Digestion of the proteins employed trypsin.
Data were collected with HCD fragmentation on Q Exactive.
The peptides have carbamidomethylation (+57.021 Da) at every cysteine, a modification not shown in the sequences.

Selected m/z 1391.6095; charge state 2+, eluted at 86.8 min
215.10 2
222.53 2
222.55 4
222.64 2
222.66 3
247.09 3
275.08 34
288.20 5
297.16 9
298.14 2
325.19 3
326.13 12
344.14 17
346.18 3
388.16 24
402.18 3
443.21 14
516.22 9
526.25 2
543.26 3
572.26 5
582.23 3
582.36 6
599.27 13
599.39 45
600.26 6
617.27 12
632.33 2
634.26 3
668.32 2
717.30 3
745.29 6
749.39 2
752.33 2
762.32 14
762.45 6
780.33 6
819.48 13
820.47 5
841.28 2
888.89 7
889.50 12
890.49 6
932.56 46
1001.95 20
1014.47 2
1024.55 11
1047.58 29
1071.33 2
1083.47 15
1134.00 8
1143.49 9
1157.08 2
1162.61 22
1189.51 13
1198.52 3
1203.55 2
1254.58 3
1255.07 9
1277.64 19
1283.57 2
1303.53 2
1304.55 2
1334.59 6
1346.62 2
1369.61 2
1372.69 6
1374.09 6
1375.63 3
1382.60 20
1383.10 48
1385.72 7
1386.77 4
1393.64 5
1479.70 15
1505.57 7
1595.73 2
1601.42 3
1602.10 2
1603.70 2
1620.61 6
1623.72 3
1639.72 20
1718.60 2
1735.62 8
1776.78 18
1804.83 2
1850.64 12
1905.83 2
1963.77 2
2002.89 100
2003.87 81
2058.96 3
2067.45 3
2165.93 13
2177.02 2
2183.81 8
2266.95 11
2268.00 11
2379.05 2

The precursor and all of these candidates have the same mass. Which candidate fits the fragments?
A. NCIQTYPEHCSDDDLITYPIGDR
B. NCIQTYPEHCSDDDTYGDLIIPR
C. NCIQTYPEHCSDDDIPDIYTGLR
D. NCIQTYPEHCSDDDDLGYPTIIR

D, peptide NCIQTYPEHCSDDDDLGYPTIIR. Match counts for b and y ions: 27 for A, 27 for B, 28 for C and 34 for D.

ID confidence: 0.99
Fragment assignments:
ion	m/z
a2	247.09
b2	275.08
y2	288.20
int. DDL	344.14
b3	388.16
int. CIQ	402.18
b4	516.22
y5-NH3	582.36
b5-H2O	599.27
y5	599.39
b5	617.27
b6-H2O	762.32
y6	762.45
b6	780.33
y7	819.48
y15++	888.89
y8	932.56
y17++	1001.95
y9	1047.58
y18++	1083.47
y19++	1134.00
b9	1143.49
y10	1162.61
y20-NH3++	1189.51
y21++	1254.58
y11	1277.64
b10	1303.53
b22++	1304.55
y22++	1334.59
y12-NH3	1375.63
prec-H2O++	1382.60
prec-NH3++	1383.10
y13	1479.70
b12	1505.57
b13	1620.61
y14	1639.72
b14-NH3	1718.60
b14	1735.62
y15	1776.78
b15	1850.64
y16	1905.83
b16	1963.77
y17	2002.89
y18	2165.93
b18	2183.81